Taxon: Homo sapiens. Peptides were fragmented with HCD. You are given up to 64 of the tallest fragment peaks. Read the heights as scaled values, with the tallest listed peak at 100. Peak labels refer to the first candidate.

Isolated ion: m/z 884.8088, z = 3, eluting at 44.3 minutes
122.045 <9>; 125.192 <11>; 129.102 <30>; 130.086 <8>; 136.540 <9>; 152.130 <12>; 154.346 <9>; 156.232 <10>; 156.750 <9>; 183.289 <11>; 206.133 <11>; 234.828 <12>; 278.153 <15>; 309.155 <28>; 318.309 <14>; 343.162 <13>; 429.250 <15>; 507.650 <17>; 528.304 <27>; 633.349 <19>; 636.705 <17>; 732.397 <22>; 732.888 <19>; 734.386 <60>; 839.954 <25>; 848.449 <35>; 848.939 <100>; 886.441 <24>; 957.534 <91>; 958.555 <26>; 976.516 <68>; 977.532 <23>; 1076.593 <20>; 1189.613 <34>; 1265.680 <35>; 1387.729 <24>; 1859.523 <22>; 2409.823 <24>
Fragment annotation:
mz,ion
129.102,y_1-18
130.086,y_1-17
278.153,y_2
309.155,internal-PPN
343.162,internal-NVE
633.349,b_11^2
732.397,b_13^2
734.386,y_6
848.449,y_15^2
957.534,b_8
976.516,y_8
1189.613,y_10
1265.680,b_11
1387.729,y_12
Candidate: KVKPVFEEPPNPTNVEISLQQMK, strong, 90%
Modifications: none
Elemental formula: C119H194N30O36S
Calculated monoisotopic mass: 2651.3993 Da
Protein: Tropomodulin-2 (TMOD2, Q9NZR1)
Location: 171-193
Species: Homo sapiens
Precursor neutral mass: 2651.405 Da
Residues whose order the peaks leave open: K1-E8, P9-N11, P12-T13, N14-V15, E16-I17, S18-Q21, M22-K23